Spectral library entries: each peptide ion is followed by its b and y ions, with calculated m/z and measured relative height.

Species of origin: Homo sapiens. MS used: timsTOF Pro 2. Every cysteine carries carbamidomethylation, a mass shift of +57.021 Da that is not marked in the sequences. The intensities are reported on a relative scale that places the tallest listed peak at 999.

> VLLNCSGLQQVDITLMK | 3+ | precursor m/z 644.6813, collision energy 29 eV
(213.1598) 291 = b2
(440.2867) 226 = b4
(538.2944) 264 = y9²⁺
(600.3174) 154 = b5
(623.3472) 48 = y11²⁺
(746.8785) 297 = y13²⁺
(803.9000) 712 = y14²⁺
(860.4420) 999 = y15²⁺
(1075.5817) 135 = y9
(1188.6656) 145 = y10

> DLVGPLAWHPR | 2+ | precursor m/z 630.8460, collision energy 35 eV
(272.1717) 237 = y2
(328.1867) 846 = b3
(409.2306) 574 = y3
(595.3099) 633 = y4
(666.3470) 658 = y5
(779.4311) 742 = y6
(876.4839) 485 = y7
(933.5054) 999 = y8
(1032.5737) 297 = y9

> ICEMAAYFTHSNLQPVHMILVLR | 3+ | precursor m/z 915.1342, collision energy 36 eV
(274.1220) 649 = b2
(403.1646) 684 = b3
(441.2731) 418 = y7²⁺
(500.3555) 541 = y4
(534.2051) 318 = b4
(539.3337) 609 = y9²⁺
(603.3630) 999 = y10²⁺
(605.2422) 382 = b5
(613.4396) 505 = y5
(659.9050) 338 = y11²⁺
(676.2793) 330 = b6
(744.4800) 374 = y6
(760.4425) 828 = y13²⁺
(828.9720) 446 = y14²⁺
(833.8713) 557 = b14²⁺
(839.3427) 302 = b7
(879.4958) 438 = y15²⁺
(881.5389) 123 = y7
(882.3976) 509 = b15²⁺
(953.0300) 434 = y16²⁺
(980.6074) 334 = y8
(1000.4613) 486 = b17²⁺
(1034.5616) 446 = y17²⁺
(1065.9816) 88 = b18²⁺
(1070.0802) 883 = y18²⁺
(1077.6602) 302 = y9
(1105.5988) 334 = y19²⁺
(1122.5236) 378 = b19²⁺
(1171.1190) 466 = y20²⁺
(1205.7188) 514 = y10
(1235.6404) 589 = y21²⁺
(1285.1418) 541 = b22²⁺
(1538.6766) 366 = b13